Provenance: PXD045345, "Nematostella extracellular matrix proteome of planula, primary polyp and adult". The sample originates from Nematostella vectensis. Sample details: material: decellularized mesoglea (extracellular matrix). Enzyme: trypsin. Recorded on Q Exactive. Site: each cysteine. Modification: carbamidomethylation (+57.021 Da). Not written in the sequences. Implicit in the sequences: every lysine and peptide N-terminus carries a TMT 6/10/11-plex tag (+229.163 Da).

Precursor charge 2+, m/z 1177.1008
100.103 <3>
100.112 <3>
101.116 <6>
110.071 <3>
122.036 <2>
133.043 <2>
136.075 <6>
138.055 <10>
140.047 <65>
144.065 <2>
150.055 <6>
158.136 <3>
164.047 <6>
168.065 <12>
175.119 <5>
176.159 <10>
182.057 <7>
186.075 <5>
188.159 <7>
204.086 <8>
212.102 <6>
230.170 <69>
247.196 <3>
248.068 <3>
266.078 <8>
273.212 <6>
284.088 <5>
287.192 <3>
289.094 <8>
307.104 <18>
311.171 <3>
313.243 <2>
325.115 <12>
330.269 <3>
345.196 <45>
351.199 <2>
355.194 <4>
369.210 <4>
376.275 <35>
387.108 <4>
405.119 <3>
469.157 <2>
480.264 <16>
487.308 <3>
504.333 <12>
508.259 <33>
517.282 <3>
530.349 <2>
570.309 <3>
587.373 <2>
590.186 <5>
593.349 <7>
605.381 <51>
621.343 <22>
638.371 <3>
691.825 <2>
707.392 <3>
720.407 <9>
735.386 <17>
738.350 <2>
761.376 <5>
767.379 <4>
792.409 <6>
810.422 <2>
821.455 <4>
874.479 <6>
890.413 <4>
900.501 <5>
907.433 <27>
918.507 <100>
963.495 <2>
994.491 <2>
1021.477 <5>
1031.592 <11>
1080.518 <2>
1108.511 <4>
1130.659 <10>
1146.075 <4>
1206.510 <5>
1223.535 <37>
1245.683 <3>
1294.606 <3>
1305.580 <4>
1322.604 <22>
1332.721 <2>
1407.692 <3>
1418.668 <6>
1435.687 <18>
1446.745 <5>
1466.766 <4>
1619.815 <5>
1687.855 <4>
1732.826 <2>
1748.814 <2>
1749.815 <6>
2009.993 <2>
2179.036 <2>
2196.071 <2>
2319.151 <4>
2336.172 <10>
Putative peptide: DYLNGDNSDVIPTDTQK [firm]
Explained intensity: 63%; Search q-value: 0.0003; Protein: Uricase (NEMVEDRAFT_v1g175574, A7SYI1); Position in protein: 49-65; Taxon: Nematostella vectensis; Measured neutral mass: 2352.187 Da; Order not fixed by the main ion series: none
Ions assigned:
136.08  imm Y
230.17  tag ion
345.20  b1
376.28  y1
480.26  a2
487.31  y2-NH3
504.33  y2
508.26  b2
587.37  y3-H2O
593.35  a3
605.38  y3
621.34  b3
707.39  a4
720.41  y4
735.39  b4
792.41  b5
821.46  y5
890.41  b6-NH3
900.50  y6-H2O
907.43  b6
918.51  y6
1021.48  b7
1031.59  y7
1080.52  a8
1108.51  b8
1130.66  y8
1206.51  b9-NH3
1223.54  b9
1245.68  y9
1294.61  a10
1305.58  b10-NH3
1322.60  b10
1332.72  y10
1407.69  a11
1418.67  b11-NH3
1435.69  b11
1748.81  b14